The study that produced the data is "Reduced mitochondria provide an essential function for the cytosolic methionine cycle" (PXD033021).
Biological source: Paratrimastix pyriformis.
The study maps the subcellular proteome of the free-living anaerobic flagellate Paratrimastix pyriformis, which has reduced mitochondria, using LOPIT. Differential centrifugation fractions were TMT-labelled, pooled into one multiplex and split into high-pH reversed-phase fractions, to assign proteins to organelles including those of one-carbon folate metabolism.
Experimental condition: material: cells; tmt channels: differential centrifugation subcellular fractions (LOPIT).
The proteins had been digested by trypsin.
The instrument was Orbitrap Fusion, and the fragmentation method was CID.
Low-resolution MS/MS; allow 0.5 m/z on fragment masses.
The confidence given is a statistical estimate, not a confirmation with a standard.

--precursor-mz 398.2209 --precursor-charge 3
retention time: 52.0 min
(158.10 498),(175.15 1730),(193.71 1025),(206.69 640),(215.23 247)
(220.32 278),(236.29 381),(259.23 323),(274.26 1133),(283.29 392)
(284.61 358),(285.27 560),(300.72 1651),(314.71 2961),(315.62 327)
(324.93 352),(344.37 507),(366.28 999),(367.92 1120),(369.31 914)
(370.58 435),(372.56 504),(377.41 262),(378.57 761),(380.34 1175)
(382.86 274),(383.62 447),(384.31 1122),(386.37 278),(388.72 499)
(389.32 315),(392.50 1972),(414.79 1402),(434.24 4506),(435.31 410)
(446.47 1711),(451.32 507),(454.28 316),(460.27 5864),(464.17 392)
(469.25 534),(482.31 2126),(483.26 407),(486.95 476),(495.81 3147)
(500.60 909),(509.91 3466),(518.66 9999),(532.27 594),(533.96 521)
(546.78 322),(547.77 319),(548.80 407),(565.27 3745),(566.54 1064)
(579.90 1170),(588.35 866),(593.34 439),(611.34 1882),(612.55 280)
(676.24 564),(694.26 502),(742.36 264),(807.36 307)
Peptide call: [TMT6plex]-RLEMC[Carbamidomethyl]VR, almost certain
Mods: a TMT 6/10/11-plex tag on the N-terminus and carbamidomethylation on C5 | Calculated monoisotopic mass: 1191.6419 Da | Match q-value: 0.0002 | Order not fixed by the main ion series: none
Matched peaks:
m/z 175.15: y(1)+
m/z 193.71: b(1)++
m/z 274.26: y(2)+
m/z 283.29: y(4)++
m/z 314.71: b(3)++
m/z 380.34: b(4)++
m/z 386.37: b(1)+
m/z 392.50: precursor-H2O+++
m/z 434.24: y(3)+
m/z 435.31: y(3)+ iso1
m/z 460.27: b(5)++
m/z 482.31: b(2)-NH3+
m/z 483.26: b(2)-NH3+ iso1
m/z 509.91: b(6)++
m/z 565.27: y(4)+
m/z 611.34: b(3)-NH3+
m/z 694.26: y(5)+
m/z 807.36: y(6)+